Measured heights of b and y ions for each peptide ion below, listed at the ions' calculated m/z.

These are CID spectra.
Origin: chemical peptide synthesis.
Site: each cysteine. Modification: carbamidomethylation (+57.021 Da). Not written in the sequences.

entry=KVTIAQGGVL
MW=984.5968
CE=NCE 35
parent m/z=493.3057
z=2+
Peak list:
228.17 , 5 b2
231.17 , 6 y2
288.19 , 2 y3
329.22 , 9 b3
345.21 , 16 y4
349.71 , 1 b7++
378.22 , 7 b8++
427.76 , 42 b9++
442.30 , 46 b4
473.27 , 27 y5
513.34 , 27 b5
544.31 , 41 y6
641.40 , 37 b6
657.39 , 15 y7
698.42 , 6 b7
755.44 , 26 b8
758.44 , 9 y8
854.51 , 100 b9
END

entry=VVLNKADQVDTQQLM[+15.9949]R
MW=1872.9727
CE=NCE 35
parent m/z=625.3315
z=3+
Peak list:
199.14 , 10 b2
312.23 , 5 b3
313.21 , 1 b6++
322.15 , 5 y2
346.18 , 1 y5++
370.72 , 2 b7++
396.71 , 7 y6++
426.27 , 1 b4
435.24 , 11 y3
454.22 , 5 y7++
484.28 , 8 b9++
503.75 , 8 y8++
541.80 , 7 b10++
554.37 , 12 b5
563.30 , 18 y4
567.78 , 6 y9++
592.32 , 8 b11++
656.35 , 8 b12++
660.81 , 8 y11++
691.36 , 7 y5
720.38 , 7 b13++
724.86 , 2 y12++
740.43 , 4 b7
776.92 , 5 b14++
781.88 , 29 y13++
792.40 , 8 y6
838.43 , 100 y14++
850.44 , 11 b15++
868.49 , 7 b8
887.96 , 4 y15++
907.43 , 14 y7
967.56 , 6 b9
1006.50 , 3 y8
1082.58 , 2 b10
END

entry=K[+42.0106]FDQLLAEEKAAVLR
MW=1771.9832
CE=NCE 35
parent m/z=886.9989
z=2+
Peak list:
288.20 , 5 y2
318.18 , 7 b2
387.27 , 9 y3
433.21 , 20 b3
458.31 , 18 y4
493.79 , 2 y9++
494.26 , 3 b8++
529.35 , 24 y5
550.33 , 5 y10++
558.78 , 4 b9++
561.27 , 14 b4
606.87 , 4 y11++
622.83 , 9 b10++
657.44 , 39 y6
658.35 , 15 b11++
670.90 , 22 y12++
674.35 , 24 b5
693.87 , 10 b12++
728.41 , 23 y13++
743.40 , 3 b13++
786.48 , 50 y7
787.43 , 27 b6
799.94 , 5 b14++
801.95 , 17 y14++
858.47 , 50 b7
915.53 , 41 y8
986.56 , 100 y9
987.51 , 24 b8
1099.65 , 90 y10
1116.56 , 10 b9
1212.73 , 30 y11
1244.65 , 3 b10
1315.69 , 13 b11
1340.79 , 10 y12
1386.73 , 9 b12
1455.82 , 17 y13
1485.79 , 8 b13
1598.88 , 9 b14
1602.89 , 1 y14
END

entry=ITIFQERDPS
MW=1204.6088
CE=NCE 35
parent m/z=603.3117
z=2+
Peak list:
203.10 , 39 y2
215.14 , 15 b2
318.13 , 18 y3
328.22 , 5 b3
366.17 , 2 y6++
439.70 , 7 y7++
474.23 , 40 y4
475.29 , 18 b4
496.25 , 59 y8++
502.26 , 12 b8++
546.77 , 17 y9++
550.79 , 20 b9++
731.33 , 66 y6
732.39 , 24 b6
878.40 , 96 y7
888.49 , 30 b7
991.48 , 51 y8
1003.52 , 100 b8
1092.53 , 6 y9
END

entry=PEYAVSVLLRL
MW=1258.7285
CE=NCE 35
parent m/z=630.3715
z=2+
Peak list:
227.10 , 10 b2
288.20 , 7 y2
390.17 , 10 b3
401.29 , 9 y3
461.20 , 12 b4
514.37 , 17 y4
560.27 , 20 b5
564.82 , 100 b10++
581.85 , 3 y10++
613.44 , 14 y5
647.30 , 4 b6
700.47 , 46 y6
746.37 , 3 b7
799.54 , 22 y7
859.46 , 5 b8
870.58 , 18 y8
972.54 , 2 b9
1033.64 , 31 y9
1162.68 , 2 y10
END

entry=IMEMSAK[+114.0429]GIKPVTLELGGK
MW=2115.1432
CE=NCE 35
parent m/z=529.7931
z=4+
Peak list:
187.62 , 2 y4++
204.13 , 1 y2
245.13 , 9 b2
261.16 , 11 y3
308.69 , 5 y6++
359.21 , 3 y7++
374.24 , 21 y4
401.88 , 1 b10+++
453.21 , 4 b7++
457.27 , 7 y9++
467.25 , 3 b12+++
481.73 , 1 b8++
485.30 , 25 y13+++
500.94 , 17 b13+++
503.28 , 26 y5
505.21 , 5 b4
508.98 , 8 y14+++
521.32 , 19 y10++
538.27 , 6 b9++
577.86 , 2 y11++
581.67 , 12 y16+++
592.25 , 2 b5
602.31 , 1 b10++
606.37 , 25 y12++
616.37 , 13 y6
619.34 , 100 b16+++
624.68 , 56 y17+++
650.84 , 1 b11++
663.28 , 7 b6
668.36 , 69 y18+++
700.38 , 5 b12++
717.41 , 6 y7
727.44 , 5 y13++
750.90 , 10 b13++
762.96 , 2 y14++
806.48 , 7 y15++
807.44 , 11 b14++
816.48 , 2 y8
872.00 , 9 y16++
905.42 , 1 b7
913.54 , 7 y9
962.44 , 1 b8
1075.53 , 2 b9
END

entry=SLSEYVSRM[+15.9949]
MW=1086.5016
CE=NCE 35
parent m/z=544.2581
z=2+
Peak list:
166.05 , 30 y1
201.12 , 16 b2
288.16 , 7 b3
322.15 , 17 y2
336.16 , 1 y5++
400.68 , 13 y6++
409.19 , 66 y3
417.20 , 10 b4
444.20 , 37 y7++
461.74 , 57 b8++
500.74 , 18 y8++
508.25 , 80 y4
580.26 , 15 b5
671.32 , 43 y5
679.33 , 24 b6
766.36 , 13 b7
800.36 , 16 y6
887.39 , 76 y7
922.46 , 100 b8
END

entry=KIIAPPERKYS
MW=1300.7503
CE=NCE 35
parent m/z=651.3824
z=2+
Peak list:
242.19 , 2 b2
269.11 , 5 y2
341.68 , 5 y5++
355.27 , 2 b3
426.31 , 3 b4
438.73 , 1 y7++
517.33 , 9 b9++
530.79 , 2 y9++
553.31 , 2 y4
587.33 , 4 y10++
598.86 , 100 b10++
620.41 , 2 b6
876.46 , 14 y7
947.49 , 6 y8
1033.65 , 17 b9
1060.58 , 4 y9
END